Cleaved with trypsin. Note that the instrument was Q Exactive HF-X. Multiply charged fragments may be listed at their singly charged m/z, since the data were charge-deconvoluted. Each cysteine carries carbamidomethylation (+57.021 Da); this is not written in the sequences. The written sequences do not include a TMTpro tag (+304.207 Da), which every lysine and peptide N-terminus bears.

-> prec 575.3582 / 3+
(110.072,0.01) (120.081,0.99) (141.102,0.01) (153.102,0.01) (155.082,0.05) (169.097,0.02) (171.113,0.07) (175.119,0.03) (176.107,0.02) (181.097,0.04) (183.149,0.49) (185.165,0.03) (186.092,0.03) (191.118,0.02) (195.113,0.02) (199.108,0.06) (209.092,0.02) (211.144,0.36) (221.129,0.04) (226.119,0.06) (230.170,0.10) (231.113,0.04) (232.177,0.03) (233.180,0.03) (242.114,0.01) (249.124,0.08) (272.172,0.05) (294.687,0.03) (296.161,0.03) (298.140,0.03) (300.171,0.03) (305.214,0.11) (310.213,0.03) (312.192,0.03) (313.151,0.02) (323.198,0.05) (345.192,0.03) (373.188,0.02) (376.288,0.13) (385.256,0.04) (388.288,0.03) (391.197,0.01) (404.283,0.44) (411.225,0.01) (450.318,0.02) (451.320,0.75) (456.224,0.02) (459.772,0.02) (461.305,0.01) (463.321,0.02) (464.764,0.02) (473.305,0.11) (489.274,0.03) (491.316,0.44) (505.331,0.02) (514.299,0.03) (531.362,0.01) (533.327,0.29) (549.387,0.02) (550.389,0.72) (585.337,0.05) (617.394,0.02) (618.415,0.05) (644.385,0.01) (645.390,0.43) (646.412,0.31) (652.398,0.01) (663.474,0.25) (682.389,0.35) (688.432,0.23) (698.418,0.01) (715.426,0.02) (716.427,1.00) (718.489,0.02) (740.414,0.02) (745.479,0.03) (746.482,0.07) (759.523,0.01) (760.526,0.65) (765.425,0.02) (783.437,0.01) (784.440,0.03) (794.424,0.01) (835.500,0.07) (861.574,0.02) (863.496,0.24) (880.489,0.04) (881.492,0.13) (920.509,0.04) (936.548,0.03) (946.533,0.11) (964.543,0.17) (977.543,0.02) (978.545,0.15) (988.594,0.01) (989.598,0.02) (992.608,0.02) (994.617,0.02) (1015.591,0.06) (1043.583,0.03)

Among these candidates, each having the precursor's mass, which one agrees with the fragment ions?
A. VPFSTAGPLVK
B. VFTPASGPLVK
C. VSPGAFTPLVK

Answer: C
Matching the b and y ions to the spectrum gives 6 for A, 7 for B and 11 for C.

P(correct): 99%
Matched peaks:
Imm-F	120.081
internal-PG	155.082
internal-TP-CO	171.113
internal-TP-H2O	181.097
internal-PL-CO	183.149
internal-TP	199.108
internal-PL	211.144
internal-FT-CO	221.129
internal-PGA	226.119
internal-FT-H2O	231.113
internal-SPG	242.114
internal-FT	249.124
cleaved tag	305.214
internal-PLV	310.213
internal-TPL	312.192
internal-SPGA	313.151
internal-PGAF	373.188
a1	376.288
b1	404.283
y1	451.320
a2	463.321
b2-H2O	473.305
b2	491.316
y2	550.389
a4	617.394
b4	645.390
y3	663.474
a5	688.432
b5-H2O	698.418
b5	716.427
y4	760.526
a6	835.500
y5	861.574
b6	863.496
a7	936.548
b7-H2O	946.533
b7	964.543
b8-H2O	1043.583